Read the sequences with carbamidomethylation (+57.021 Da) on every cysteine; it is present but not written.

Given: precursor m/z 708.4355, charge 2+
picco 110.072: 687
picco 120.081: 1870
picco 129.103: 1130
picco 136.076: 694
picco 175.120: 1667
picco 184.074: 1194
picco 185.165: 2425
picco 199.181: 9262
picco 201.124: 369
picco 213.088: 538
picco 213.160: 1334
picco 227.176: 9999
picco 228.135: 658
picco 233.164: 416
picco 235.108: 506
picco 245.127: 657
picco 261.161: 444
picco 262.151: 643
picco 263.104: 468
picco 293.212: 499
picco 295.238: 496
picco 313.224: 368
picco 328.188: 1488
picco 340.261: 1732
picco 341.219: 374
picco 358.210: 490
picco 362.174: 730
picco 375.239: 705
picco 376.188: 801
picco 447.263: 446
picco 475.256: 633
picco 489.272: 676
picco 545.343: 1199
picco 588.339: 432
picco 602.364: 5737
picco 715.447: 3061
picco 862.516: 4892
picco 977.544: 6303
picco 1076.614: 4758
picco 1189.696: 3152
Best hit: LIIVDFIGGILSR
Estimated confidence: 99%
Modified residues: none; Monoisotopic mass: 1414.8548 Da; Precursor mass error: +1.2 ppm; Matched intensity: 91%; Bonds covered: 10 of 12; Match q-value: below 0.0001; Protein match: AMP-activated protein kinase glycogen-binding domain-containing protein (NCU06247, Q7SBR0); Taxon: Neurospora crassa; Neutral mass: 1414.856 Da
Labelled peaks:
b2: 227.176
a2: 199.181
y9: 977.544
y6: 602.364
y8: 862.516
y10: 1076.614
y11: 1189.696
y7: 715.447
internal IV-28: 185.165
Imm-F: 120.081
b3: 340.261
y1: 175.120
internal IVD: 328.188
internal IV: 213.160
y5: 545.343
internal DFI: 376.188
internal VDF: 362.174
y3: 375.239
y9^2+: 489.272
internal IGG: 228.135
y2-17: 245.127
y2: 262.151
internal IVDF: 475.256
internal DF-28: 235.108
y3-17: 358.210
internal DF: 263.104
internal FI: 261.161
internal FI-28: 233.164
internal IGGI: 341.219
internal LS: 201.124

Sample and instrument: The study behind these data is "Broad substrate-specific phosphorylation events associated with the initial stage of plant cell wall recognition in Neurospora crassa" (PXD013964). The sample was taken from Neurospora crassa. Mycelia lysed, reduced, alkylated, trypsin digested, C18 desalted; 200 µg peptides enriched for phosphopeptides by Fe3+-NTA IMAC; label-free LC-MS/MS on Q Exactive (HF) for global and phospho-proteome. Experimental condition: strain: FGSC 2489; genotype: wild type; medium: Vogel's salts, pre-grown on 2% sucrose; treatment: cellobiose; dose: 0.5%; time: 2 minute. Digestion protease: trypsin.